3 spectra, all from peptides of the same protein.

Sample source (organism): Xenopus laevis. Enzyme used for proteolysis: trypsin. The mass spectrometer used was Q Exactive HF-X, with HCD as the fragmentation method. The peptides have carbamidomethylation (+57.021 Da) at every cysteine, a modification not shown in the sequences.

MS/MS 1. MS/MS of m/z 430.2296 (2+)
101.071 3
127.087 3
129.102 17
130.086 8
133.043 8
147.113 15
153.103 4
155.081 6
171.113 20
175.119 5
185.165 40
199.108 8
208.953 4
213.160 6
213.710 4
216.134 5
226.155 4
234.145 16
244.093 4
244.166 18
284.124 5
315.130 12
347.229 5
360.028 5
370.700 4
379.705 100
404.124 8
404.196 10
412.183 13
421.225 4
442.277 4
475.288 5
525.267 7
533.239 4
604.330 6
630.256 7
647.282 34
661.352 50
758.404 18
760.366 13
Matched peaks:
101.07  Q immonium
127.09  int(PG-CO)
129.10  y1-H2O+
130.09  y1-NH3+
147.11  y1+
155.08  int(PG)
171.11  a2+
199.11  b2+
216.13  y2-H2O+
234.15  y2+
284.12  int(PGE)
315.13  int(GEQ)
347.23  y3+
370.70  y7-H2O++
379.71  y7++
412.18  int(PGEQ)
421.23  parent-H2O++
475.29  y4+
525.27  int(PGEQI)
604.33  y5+
661.35  y6+
758.40  y7+
Shortlist:
1. TPGEQISK (secure, 99%)

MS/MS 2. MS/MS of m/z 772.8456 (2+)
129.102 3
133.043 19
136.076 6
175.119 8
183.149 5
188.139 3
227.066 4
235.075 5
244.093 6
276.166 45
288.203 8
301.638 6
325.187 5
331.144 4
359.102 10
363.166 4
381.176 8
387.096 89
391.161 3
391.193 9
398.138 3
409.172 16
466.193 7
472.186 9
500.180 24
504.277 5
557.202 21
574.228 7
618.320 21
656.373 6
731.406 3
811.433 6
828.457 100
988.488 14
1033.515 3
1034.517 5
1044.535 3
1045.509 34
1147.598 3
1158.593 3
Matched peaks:
133.04  C(cam) immonium
175.12  y1+
227.07  b2+
276.17  y2+
325.19  int(PIN)
331.14  int(CLG)
359.10  a3+
387.10  b3+
391.19  y3+
472.19  a4+
500.18  b4+
504.28  y4+
557.20  b5+
618.32  y5+
731.41  y6+
811.43  y7-NH3+
828.46  y7+
988.49  y8+
1045.51  y9+
1158.59  y10+
Shortlist:
1. (pyro)-QDCLGCPINLDTR (secure, 99%)

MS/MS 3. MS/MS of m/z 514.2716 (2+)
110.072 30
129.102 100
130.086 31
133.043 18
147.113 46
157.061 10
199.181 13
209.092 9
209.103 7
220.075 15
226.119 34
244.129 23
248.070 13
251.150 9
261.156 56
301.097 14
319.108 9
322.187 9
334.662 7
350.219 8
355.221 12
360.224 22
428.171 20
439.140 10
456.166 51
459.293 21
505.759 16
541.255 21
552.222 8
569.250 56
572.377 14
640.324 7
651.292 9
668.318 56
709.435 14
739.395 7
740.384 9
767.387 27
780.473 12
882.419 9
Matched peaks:
110.07  H immonium
129.10  y1-H2O+
130.09  y1-NH3+
133.04  a1+
147.11  y1+
209.10  int(AH)
220.08  a2+
244.13  y2-NH3+
248.07  b2+
251.15  int(HI)
261.16  y2+
301.10  b3-H2O+
319.11  b3+
322.19  int(AHI)
334.66  b6++
350.22  int(HIV)
355.22  y6++
360.22  y3+
428.17  a4+
456.17  b4+
459.29  y4+
505.76  parent-NH3++
541.26  a5+
569.25  b5+
572.38  y5+
640.32  a6+
668.32  b6+
709.44  y6+
739.40  a7+
767.39  b7+
780.47  y7+
Shortlist:
1. CSAHIVVNK (secure, 99%)

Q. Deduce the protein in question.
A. T-kininogen 1 isoform X1 (kng1.S, A0A8J1KTU5).

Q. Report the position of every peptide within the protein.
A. CSAHIVVNK (105-113), QDCLGCPINLDTR (139-151), TPGEQISK (522-529).

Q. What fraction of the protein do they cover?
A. The sequence coverage is 30 of 633 residues, equal to 5%.